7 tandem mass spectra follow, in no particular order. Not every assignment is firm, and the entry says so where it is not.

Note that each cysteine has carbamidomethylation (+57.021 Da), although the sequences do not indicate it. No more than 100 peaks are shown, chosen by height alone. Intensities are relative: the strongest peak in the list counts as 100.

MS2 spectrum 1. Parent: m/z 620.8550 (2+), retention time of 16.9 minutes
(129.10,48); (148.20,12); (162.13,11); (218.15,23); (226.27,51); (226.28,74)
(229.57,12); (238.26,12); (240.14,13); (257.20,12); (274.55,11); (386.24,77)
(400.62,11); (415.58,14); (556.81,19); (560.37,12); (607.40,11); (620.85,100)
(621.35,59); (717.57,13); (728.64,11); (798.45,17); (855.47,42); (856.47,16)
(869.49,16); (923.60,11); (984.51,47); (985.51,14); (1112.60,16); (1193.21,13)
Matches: {"KKDAGAAAAAPAAK": "90%"}
Peak annotations:
* 129.10 = y1-H2O
* 218.15 = y2
* 240.14 = internal AAP
* 257.20 = b2
* 386.24 = y4
* 556.81 = y13^2+
* 620.85 = prec^2+
* 621.35 = prec^2+ iso1
* 798.45 = y10
* 855.47 = b10
* 856.47 = b10 iso1
* 869.49 = y11
* 984.51 = y12
* 985.51 = y12 iso1
* 1112.60 = y13

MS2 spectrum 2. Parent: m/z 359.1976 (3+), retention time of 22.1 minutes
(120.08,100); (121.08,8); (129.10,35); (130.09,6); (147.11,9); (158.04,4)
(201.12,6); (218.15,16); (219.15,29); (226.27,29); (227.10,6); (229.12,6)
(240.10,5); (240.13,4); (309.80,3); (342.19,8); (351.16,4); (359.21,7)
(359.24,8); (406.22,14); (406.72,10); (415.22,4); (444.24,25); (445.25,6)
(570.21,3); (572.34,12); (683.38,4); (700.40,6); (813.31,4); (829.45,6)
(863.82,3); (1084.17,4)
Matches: {"FVEQKPEAK": "99%"}
Peak annotations:
* 120.08 = imm(F)
* 121.08 = imm(F) iso1
* 129.10 = y1-H2O
* 130.09 = y1-NH3
* 147.11 = y1
* 201.12 = y2-NH3
* 218.15 = y2
* 219.15 = a2
* 227.10 = internal PE
* 229.12 = internal VE
* 342.19 = y6-NH3^2+
* 406.22 = y7-H2O^2+
* 406.72 = y7-H2O^2+ iso1
* 415.22 = y7^2+
* 444.24 = y4
* 445.25 = y4 iso1
* 572.34 = y5
* 683.38 = y6-NH3
* 700.40 = y6
* 829.45 = y7

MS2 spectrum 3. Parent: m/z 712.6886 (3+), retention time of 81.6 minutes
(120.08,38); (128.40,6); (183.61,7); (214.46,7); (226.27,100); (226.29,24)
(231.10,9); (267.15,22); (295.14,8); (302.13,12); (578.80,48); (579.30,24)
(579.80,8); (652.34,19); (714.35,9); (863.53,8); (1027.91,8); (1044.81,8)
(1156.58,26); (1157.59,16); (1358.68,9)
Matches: {"FFTEAIGVDPGNHVLYSNR": "60%", "something unlisted": "40%"}
Peak annotations:
* 120.08 = imm(F)
* 267.15 = a2
* 295.14 = b2
* 302.13 = internal TEA
* 578.80 = y10^2+
* 579.30 = y10^2+ iso1
* 579.80 = y10^2+ iso2
* 652.34 = y5
* 714.35 = y13^2+
* 1156.58 = y10
* 1157.59 = y10 iso1

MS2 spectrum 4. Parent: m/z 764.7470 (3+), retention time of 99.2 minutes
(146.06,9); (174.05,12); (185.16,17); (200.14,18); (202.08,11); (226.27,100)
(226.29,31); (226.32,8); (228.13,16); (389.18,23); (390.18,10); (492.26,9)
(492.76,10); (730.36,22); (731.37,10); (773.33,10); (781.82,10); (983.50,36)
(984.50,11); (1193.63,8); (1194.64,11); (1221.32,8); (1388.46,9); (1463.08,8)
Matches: {"NILLATGSEVTPLPGVPIDEEK": "60%", "something unlisted": "40%"}
Peak annotations:
* 200.14 = a2
* 228.13 = b2
* 492.26 = y9^2+
* 492.76 = y9^2+ iso1
* 730.36 = y6
* 731.37 = y6 iso1
* 983.50 = y9
* 1193.63 = y11

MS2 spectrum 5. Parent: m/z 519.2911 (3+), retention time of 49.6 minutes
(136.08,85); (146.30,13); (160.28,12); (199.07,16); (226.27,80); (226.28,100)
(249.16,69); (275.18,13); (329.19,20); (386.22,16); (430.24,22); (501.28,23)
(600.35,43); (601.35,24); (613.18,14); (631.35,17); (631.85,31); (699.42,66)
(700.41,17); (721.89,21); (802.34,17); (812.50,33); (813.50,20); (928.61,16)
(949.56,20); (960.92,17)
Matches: {"LYQTTHIVVATPGR": "99%"}
Peak annotations:
* 136.08 = imm(Y)
* 249.16 = a2
* 329.19 = y3
* 430.24 = y4
* 501.28 = y5
* 600.35 = y6
* 601.35 = y6 iso1
* 631.35 = y12-H2O^2+
* 631.85 = y12-NH3^2+
* 699.42 = y7
* 721.89 = y13^2+
* 812.50 = y8
* 813.50 = y8 iso1
* 949.56 = y9

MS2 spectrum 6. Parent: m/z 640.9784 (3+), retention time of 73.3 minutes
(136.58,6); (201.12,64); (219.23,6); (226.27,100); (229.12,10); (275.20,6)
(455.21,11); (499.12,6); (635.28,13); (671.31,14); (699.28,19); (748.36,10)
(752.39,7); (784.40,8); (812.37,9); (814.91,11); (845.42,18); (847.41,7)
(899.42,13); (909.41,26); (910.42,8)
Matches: {"DLSLVHSM(ox)IPLGSCTM(ox)K": "90%"}
Peak annotations:
* 201.12 = a2
* 229.12 = b2
* 455.21 = y8^2+
* 635.28 = y6-CH4SO
* 699.28 = y6
* 752.39 = b7
* 812.37 = y7
* 845.42 = y8-CH4SO
* 899.42 = b8
* 909.41 = y8
* 910.42 = y8 iso1

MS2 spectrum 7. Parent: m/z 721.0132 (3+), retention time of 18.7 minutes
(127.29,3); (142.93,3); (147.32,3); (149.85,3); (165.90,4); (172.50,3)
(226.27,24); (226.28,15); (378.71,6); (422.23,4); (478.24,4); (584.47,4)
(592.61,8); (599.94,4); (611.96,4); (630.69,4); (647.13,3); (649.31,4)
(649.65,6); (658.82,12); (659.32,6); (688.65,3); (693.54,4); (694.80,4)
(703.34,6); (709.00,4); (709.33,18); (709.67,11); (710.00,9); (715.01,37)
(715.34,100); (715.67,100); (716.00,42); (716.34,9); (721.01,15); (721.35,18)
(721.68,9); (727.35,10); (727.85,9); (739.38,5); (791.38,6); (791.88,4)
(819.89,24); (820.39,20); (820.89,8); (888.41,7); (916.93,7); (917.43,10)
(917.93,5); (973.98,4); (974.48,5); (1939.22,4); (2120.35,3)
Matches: {"QSLGHGQHGSGSGQSPSPSRGR": "90%"}
Peak annotations:
* 378.71 = y7^2+
* 422.23 = y8^2+
* 649.31 = y20^3+
* 649.65 = y20^3+ iso1
* 658.82 = y14^2+
* 659.32 = y14^2+ iso1
* 694.80 = b15-NH3^2+
* 715.01 = prec-H2O^3+
* 715.34 = prec-NH3^3+
* 715.67 = prec-NH3^3+ iso1
* 716.00 = prec-NH3^3+ iso2
* 716.34 = prec-NH3^3+ iso3
* 721.01 = prec^3+
* 721.35 = prec^3+ iso1
* 721.68 = prec^3+ iso2
* 727.35 = y15^2+
* 727.85 = y15^2+ iso1
* 739.38 = y7-NH3
* 791.38 = y16^2+
* 791.88 = y16^2+ iso1
* 819.89 = y17^2+
* 820.39 = y17^2+ iso1
* 820.89 = y17^2+ iso2
* 888.41 = y18^2+
* 916.93 = y19^2+
* 917.43 = y19^2+ iso1
* 917.93 = y19^2+ iso2

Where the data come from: Species listed for the study: Synechocystis sp. PCC 6803 and Chlamydomonas reinhardtii. The protein sample was treated with trypsin for digestion. Tandem mass spectra were obtained by HCD.